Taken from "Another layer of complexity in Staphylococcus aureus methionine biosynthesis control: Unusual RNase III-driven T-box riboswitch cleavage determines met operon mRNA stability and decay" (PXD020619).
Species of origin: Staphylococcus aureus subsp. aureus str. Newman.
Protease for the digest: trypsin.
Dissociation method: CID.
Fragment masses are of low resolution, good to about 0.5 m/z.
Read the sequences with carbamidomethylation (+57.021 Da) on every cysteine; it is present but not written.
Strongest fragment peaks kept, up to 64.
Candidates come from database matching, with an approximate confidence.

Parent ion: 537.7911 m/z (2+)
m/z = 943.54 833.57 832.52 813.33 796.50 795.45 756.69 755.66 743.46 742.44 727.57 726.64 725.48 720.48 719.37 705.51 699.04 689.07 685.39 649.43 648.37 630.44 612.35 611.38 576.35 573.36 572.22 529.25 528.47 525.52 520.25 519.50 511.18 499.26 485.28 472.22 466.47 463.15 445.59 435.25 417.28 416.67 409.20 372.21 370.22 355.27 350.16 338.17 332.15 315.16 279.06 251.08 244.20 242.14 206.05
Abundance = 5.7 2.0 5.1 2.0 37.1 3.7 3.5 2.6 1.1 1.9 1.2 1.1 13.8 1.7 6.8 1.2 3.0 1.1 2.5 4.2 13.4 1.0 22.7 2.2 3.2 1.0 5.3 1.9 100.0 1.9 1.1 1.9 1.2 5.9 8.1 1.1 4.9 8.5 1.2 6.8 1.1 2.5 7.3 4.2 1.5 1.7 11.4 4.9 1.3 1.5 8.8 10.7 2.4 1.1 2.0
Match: MFAIIETGGK[Label:13C(6)15N(2)]
Confidence: 0.99
PTMs: a heavy SILAC label on K10 | Calculated monoisotopic mass: 1073.5671 Da | Precursor mass error: +0.5 ppm | Backbone bonds with an ion: 5 of 9 | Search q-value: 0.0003 | Taxon: Staphylococcus aureus | Order not shown by the fragments: E6-K10
Fragment matches: p-H2O++ = 528.47, y8 = 796.50, y6 = 612.35, y7 = 725.48, b3 = 350.16, a2 or y3-H2O = 251.08, b2 = 279.06, b4 = 463.15, a4 = 435.25, y5 = 499.26, y9 = 943.54, b5 = 576.35, y7 M+1 = 726.64